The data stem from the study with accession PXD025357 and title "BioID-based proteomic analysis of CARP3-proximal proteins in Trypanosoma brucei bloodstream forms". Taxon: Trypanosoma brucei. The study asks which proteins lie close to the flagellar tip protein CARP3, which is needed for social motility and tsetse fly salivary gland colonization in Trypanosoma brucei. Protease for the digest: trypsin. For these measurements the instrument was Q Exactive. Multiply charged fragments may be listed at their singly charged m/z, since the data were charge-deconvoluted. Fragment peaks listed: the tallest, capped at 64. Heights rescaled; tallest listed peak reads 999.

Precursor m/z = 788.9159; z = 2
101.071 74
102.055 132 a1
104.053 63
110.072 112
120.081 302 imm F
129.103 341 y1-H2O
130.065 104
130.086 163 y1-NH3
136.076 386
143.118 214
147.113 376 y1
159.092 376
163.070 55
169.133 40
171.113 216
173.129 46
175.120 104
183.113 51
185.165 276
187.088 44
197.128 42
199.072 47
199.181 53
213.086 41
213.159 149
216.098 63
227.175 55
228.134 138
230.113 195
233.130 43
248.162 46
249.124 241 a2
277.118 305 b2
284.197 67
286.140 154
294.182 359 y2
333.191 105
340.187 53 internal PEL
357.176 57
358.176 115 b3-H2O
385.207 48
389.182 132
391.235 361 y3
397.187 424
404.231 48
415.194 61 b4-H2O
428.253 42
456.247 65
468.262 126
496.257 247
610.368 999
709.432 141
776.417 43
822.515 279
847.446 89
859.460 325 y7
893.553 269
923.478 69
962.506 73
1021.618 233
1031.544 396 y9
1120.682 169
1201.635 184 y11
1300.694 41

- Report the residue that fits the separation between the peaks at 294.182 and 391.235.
  Difference 97.053, in line with proline (P) (residue mass 97.053).

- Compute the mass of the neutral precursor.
  With 1.00728 as the proton mass, (m/z − 1.00728) × 2 = 1575.817 Da.

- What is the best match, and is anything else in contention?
    EFVGITAPELEPFK, firm, 99%

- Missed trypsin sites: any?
  No missed cleavages.

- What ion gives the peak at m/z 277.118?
  You are looking at b2 at m/z 277.118, which corresponds to the first 2 residues (EF), charge 1+.

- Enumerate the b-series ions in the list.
  b2.

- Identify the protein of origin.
  oxoglutarate dehydrogenase (succinyl-transferring) (Tb11.01.1740, Q383T1), residues 331 to 344.